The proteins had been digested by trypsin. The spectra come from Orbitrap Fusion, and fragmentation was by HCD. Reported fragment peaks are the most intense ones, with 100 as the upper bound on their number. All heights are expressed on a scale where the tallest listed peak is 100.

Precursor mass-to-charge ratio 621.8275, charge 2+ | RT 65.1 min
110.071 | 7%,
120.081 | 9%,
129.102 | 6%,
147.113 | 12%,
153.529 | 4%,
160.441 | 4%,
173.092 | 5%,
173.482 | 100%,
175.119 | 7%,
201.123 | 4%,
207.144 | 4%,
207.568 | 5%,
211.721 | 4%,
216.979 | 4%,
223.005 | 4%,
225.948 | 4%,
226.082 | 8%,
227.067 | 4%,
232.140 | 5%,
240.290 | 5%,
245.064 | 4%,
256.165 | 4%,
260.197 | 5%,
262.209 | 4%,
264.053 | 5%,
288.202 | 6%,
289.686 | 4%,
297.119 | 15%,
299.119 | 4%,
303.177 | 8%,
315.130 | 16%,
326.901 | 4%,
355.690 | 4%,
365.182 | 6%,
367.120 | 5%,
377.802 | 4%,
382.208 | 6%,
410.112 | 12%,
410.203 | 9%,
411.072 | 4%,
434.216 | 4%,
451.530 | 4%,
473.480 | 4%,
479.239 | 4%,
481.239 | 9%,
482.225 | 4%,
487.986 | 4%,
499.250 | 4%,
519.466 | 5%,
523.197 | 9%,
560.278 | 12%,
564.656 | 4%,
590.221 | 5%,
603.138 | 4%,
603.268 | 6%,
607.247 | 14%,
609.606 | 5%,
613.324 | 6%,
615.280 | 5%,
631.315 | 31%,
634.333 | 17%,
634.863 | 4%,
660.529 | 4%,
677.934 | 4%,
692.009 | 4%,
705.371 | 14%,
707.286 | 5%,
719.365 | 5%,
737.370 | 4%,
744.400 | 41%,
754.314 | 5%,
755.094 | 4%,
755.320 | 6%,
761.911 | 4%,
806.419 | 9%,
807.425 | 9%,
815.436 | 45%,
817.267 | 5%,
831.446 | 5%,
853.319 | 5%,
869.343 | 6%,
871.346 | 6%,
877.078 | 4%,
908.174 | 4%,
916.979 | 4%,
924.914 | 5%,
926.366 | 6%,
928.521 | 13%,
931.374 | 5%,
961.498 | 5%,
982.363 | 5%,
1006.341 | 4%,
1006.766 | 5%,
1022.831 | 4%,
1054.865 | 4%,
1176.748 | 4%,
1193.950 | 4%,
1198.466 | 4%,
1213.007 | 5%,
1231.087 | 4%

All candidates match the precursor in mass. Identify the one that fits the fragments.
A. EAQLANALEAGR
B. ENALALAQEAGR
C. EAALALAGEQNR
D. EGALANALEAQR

B; ENALALAQEAGR. Per candidate, the matched b and y ions number 3 for A, 10 for B, 1 for C and 2 for D.

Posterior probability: 99%
Peaks accounted for:
ion	m/z
y1	175.12
b2-H2O	226.08
b2-NH3	227.07
y2	232.14
internal ALA	256.17
b3-H2O	297.12
y3	303.18
b3	315.13
b4-H2O	410.20
b5-H2O	481.24
b5-NH3	482.23
b5	499.25
y5	560.28
y6	631.32
y7	744.40
y8	815.44
y9	928.52